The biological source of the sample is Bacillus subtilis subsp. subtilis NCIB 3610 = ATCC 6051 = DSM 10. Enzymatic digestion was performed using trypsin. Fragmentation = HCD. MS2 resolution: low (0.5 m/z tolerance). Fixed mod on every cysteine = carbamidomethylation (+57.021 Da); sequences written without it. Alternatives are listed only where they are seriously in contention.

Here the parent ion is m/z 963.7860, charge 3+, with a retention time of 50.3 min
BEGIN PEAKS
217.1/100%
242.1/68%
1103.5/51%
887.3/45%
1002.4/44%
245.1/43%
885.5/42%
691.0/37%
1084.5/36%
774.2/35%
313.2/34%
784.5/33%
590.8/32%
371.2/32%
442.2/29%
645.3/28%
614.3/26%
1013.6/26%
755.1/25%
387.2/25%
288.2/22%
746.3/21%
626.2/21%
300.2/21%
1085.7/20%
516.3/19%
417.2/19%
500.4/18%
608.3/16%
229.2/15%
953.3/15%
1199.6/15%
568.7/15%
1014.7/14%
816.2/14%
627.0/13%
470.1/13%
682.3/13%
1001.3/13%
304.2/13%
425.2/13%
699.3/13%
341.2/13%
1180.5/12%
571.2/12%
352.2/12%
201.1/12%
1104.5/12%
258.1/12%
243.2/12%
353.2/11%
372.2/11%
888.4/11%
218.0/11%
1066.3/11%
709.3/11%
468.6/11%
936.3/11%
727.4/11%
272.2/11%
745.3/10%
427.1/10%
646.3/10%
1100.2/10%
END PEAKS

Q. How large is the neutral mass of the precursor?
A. Applying (m/z − 1.00728) × 3 yields 2888.336 Da.

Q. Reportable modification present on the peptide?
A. Negative.

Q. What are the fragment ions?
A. 304.2 y2 +ER | 417.2 y3 +I | 516.3 y4 +V | 645.3 y5 +E | 774.2 y6 +E | 887.3 y7 +L | 1002.4 y8 +D | 1103.5 y9 +T | 245.1 b2 +ML | 608.3 b5 +FDT | 745.3 b6 +H | 816.2 b7 +A | 953.3 b8 +H | 1066.3 b9 +L | 1180.5 b10 +N | 590.8 b10(2+) | 626.2 b11(2+) +A | 691.0 b12(2+) +E | 217.1 a2 | 755.1 b13(2+) or y12(2+) | 646.3 y5 13C | 888.4 y7 13C | 1104.5 y9 13C

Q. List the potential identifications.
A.
1. MLFDTHAHLNAEQYDTDLEEVIER (0.99)